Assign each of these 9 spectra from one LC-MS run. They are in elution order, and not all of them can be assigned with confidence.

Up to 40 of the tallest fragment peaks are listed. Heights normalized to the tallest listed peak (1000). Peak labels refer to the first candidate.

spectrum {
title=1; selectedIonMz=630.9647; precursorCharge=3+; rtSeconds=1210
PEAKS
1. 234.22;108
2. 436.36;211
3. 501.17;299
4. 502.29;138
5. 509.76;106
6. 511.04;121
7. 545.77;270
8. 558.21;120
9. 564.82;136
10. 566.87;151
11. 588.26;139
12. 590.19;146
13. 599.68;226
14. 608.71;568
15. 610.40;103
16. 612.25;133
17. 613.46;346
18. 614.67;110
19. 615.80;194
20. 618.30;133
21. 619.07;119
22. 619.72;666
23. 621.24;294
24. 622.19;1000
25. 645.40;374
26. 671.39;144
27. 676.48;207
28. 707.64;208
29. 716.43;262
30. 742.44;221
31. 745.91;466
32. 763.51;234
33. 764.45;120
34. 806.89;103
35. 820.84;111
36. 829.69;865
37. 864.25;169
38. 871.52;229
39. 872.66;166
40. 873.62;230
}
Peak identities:
mz,ion
234.22,y2 +SK
676.48,y6
763.51,y7 +S
511.04,y9^2+ +EQ
671.39,b5
742.44,b6 +A
871.52,b7 +E
436.36,b7^2+
564.82,b9^2+ +EQ
608.71,b10^2+ +S
829.69,b14^2+
764.45,y7 iso1
872.66,b7 iso1
Proposed peptide: (+57.02)-RQAEEAEEQSNTNLSK
Reliability: uncertain, 50%
Runners-up: RQAEE(+57.02)AEEQSNTNLSK, outside chance, 10%; RQAE(+57.02)EAEEQSNTNLSK, outside chance, 10%
The peaks do not settle the modification site.

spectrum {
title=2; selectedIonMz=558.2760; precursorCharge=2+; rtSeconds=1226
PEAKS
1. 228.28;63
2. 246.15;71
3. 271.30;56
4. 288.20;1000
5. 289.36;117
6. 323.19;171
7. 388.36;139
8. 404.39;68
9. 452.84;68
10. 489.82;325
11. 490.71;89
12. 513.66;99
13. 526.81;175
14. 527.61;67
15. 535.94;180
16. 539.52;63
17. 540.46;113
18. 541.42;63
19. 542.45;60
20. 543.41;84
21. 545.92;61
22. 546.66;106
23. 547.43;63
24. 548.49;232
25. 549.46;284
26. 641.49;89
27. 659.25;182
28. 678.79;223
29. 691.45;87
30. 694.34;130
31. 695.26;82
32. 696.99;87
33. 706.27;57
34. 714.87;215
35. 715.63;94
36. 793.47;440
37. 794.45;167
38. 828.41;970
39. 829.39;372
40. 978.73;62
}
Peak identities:
mz,ion
288.20,y2 +LR
694.34,y5 +C(+57.02)MD
793.47,y6 +V
489.82,y7^2+ +K(+57.02)
323.19,b2 +HK(+57.02)
828.41,b6
271.30,y2-17
388.36,y6-18^2+
404.39,b3-18
549.46,precursor-18^2+
794.45,y6 iso1
829.39,b6 iso1
Proposed peptide: HK(+57.02)VC(+57.02)MDLR
Reliability: favoured, 70%

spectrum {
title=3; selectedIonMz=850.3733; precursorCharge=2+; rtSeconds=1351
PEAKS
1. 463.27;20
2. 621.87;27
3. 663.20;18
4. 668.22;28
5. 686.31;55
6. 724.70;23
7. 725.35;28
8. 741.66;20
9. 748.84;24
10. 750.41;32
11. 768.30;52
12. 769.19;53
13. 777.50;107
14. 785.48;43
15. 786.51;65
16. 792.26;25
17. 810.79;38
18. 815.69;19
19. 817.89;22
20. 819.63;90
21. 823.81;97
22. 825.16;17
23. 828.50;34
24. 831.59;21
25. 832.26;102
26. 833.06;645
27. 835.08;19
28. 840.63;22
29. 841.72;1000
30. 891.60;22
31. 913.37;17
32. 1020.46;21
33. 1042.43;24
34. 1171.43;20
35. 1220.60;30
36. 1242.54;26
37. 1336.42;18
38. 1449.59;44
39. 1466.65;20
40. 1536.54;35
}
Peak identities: -
Proposed peptide: unidentified

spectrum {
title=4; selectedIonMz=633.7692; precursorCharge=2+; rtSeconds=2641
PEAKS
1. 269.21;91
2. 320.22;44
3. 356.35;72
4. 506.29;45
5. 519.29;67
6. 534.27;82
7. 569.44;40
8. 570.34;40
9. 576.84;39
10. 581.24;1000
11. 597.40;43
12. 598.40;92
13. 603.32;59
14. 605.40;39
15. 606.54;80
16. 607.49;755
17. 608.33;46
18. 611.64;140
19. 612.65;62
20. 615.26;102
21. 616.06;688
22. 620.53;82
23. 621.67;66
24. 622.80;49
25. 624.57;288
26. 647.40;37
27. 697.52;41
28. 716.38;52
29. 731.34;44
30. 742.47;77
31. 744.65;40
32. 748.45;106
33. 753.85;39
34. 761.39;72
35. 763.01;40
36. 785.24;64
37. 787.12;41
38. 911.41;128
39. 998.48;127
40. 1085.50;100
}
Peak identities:
mz,ion
269.21,y2 +SY
356.35,y3 +S
519.29,y4 +Y
761.39,y7 +GAN
506.29,b5
748.45,b8 +GAN
911.41,b9 +Y
998.48,b10 +S
1085.50,b11 +S
615.26,y5-18
731.34,b8-17
624.57,precursor-18^2+
Proposed peptide: ALSSM(+15.99)GANYSSY
Reliability: probable, 85%

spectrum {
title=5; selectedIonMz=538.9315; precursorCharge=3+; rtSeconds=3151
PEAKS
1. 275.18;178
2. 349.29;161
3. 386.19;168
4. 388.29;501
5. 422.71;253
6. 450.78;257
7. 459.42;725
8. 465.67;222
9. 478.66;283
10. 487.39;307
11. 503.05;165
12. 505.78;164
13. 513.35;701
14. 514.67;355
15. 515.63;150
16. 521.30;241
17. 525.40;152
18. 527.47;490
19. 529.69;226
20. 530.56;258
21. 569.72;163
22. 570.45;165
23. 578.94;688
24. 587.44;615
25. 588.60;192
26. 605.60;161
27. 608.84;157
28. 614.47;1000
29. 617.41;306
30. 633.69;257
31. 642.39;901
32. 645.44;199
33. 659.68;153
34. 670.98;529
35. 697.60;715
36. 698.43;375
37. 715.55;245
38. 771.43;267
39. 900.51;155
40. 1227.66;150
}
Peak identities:
mz,ion
275.18,y2 +QK
388.29,y3 +L
459.42,y4 +A
587.44,y5 +Q
715.55,y6 +Q
422.71,y7^2+ +E
487.39,y8^2+ +E
513.35,b4
642.39,b5 +E
771.43,b6 +E
386.19,b6^2+
900.51,b7 +E
450.78,b7^2+
514.67,b8^2+ +Q
578.94,b9^2+ +Q
1227.66,b10 +A
614.47,b10^2+
670.98,b11^2+ +L
505.78,b8-18^2+
570.45,y5-17 or b9-17^2+
588.60,y5 iso1
Proposed peptide: C(+39.99)KQLEEEQQALQK
Reliability: favoured, 70%

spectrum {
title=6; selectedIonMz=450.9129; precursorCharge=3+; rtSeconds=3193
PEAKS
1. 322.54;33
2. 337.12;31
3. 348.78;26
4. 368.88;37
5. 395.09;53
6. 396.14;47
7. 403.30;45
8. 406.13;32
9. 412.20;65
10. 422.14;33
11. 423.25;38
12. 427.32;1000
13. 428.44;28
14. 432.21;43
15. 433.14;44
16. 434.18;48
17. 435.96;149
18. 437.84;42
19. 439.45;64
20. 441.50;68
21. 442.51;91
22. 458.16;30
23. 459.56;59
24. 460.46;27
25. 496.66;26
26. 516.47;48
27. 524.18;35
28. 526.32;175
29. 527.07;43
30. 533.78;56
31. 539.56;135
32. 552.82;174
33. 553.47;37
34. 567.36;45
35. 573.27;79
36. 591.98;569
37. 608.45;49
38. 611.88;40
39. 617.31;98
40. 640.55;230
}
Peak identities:
mz,ion
526.32,y8^2+
591.98,y9^2+ +M
640.55,y10^2+ +P
427.32,y10^3+
Proposed peptide: APMFIFK(+57.02)PQSK
Reliability: favoured, 65%

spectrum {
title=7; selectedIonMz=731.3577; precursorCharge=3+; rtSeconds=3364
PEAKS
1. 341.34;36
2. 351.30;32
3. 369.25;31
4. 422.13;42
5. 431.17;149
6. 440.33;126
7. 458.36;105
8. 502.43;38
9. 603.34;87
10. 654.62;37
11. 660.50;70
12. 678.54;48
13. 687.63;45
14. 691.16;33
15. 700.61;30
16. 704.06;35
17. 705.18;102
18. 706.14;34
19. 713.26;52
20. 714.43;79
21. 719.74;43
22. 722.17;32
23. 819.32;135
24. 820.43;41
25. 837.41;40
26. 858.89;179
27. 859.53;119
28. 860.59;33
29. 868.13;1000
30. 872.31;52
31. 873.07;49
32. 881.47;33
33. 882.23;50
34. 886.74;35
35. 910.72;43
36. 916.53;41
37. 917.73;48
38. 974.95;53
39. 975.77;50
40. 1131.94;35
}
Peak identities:
mz,ion
431.17,y4
502.43,y5 +A
603.34,y6 +T
819.32,y8 +SE
868.13,y17^2+
917.73,y18^2+ +V
458.36,b5
881.47,b18^2+
714.43,y7-18
858.89,y17-18^2+
440.33,b5-18
820.43,y8 iso1
Proposed peptide: SLASVPQQN(+0.98)GFSGVSETAGAQR
Reliability: favoured, 75%
Runners-up: SLASVPQQ(+0.98)NGFSGVSETAGAQR, outside chance, 5%; SLASVPQ(+0.98)QNGFSGVSETAGAQR, outside chance, 5%
The peaks do not settle the modification site.

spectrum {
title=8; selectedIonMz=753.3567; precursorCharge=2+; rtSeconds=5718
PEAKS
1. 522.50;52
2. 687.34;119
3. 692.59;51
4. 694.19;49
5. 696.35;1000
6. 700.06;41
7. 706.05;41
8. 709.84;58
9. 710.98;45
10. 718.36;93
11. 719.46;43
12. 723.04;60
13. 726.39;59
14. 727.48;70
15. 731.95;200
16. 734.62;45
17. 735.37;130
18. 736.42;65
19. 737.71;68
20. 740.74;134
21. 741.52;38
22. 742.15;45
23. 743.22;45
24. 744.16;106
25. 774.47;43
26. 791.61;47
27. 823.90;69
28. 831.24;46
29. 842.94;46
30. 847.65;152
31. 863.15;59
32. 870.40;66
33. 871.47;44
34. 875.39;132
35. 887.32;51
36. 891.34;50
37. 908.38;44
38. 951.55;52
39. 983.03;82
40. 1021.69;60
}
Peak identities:
mz,ion
522.50,y4
692.59,y6 +GL
1021.69,y9 +IDT
696.35,y12^2+ +PSW
Proposed peptide: (+43.01)-APSWIDTGLSEMR
Reliability: probable, 85%

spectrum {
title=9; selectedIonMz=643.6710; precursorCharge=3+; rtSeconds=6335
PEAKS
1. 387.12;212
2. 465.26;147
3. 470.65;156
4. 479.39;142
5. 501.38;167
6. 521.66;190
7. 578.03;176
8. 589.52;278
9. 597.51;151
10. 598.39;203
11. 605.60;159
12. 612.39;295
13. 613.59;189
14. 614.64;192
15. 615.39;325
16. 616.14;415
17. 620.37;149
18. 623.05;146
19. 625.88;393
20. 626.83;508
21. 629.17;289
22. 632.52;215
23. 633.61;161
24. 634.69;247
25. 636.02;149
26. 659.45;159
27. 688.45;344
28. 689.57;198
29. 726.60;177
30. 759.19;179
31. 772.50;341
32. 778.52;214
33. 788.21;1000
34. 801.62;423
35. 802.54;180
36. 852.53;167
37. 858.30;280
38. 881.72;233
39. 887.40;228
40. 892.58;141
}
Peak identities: -
Proposed peptide: unknown

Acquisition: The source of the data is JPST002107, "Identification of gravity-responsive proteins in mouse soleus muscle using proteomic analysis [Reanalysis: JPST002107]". Sample: Mus musculus. Soleus muscle proteins, apparently split into soluble and insoluble fractions, tryptic digestion, LC-MS/MS data-dependent acquisition on LTQ Orbitrap Elite; Mascot search against UniProt, 1% FDR; label-free quantification in Progenesis. The sample was digested using trypsin. Measurements were performed with LTQ Orbitrap Elite as the instrument. Fragments were measured at unit resolution, so match them within 0.5 m/z.